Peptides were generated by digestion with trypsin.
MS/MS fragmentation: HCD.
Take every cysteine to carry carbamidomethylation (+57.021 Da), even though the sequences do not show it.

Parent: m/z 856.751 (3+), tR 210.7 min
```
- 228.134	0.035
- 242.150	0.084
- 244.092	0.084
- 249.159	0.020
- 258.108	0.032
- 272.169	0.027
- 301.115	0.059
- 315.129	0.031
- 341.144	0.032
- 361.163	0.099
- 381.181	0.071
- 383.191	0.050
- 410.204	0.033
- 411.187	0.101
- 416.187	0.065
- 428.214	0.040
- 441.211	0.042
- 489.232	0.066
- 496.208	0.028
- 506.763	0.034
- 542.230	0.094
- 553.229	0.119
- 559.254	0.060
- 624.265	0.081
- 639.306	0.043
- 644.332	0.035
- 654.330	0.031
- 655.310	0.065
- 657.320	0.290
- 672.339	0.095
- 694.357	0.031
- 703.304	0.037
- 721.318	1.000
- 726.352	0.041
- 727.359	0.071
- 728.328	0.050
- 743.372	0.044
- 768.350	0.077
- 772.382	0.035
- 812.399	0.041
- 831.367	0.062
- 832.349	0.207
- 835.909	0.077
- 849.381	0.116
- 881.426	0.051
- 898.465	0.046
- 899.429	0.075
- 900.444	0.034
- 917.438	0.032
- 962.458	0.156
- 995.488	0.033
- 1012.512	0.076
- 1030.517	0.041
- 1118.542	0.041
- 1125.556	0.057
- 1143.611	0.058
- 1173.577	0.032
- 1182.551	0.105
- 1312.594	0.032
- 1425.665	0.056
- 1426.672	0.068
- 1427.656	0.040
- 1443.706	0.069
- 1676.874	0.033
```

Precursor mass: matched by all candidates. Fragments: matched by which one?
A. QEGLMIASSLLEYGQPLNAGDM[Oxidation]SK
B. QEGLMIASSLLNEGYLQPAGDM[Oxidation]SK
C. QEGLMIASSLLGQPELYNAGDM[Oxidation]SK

QEGLMIASSLLNEGYLQPAGDM[Oxidation]SK, option B. Matched ions (b and y): 13 for A, 19 for B and 13 for C.

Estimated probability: 0.99
Ion assignments: y7 at 721.318; y7-CH4SO at 657.320; y8-NH3 at 832.349; y9 at 962.458; y5 at 553.229; y8 at 849.381; y11 at 1182.551; b4-NH3 at 411.187; y7^2 at 361.163; b6 at 672.339; b5-NH3 at 542.230; internal NE at 244.092; internal LQ at 242.150; y6 at 624.265; b10-H2O at 1012.512; b9-H2O at 899.429; y3 at 381.181; b14 at 1443.706; b14-NH3 at 1426.672; y5-CH4SO at 489.232; y8-H2O^2 at 416.187; b6-NH3 at 655.310; y8-H2O at 831.367; b5 at 559.254; internal NEG at 301.115; b11 at 1143.611; y9-CH4SO at 898.465; b7 at 743.372; b7-NH3 at 726.352; b10 at 1030.517; y21-H2O^2 at 1118.542; b8-H2O at 812.399; b4 at 428.214; y7-H2O at 703.304; internal LN at 228.134; b4-H2O at 410.204; b9 at 917.438; internal PAGD at 341.144; b2 at 258.108; b6-H2O at 654.330; b3 at 315.129; y4 at 496.208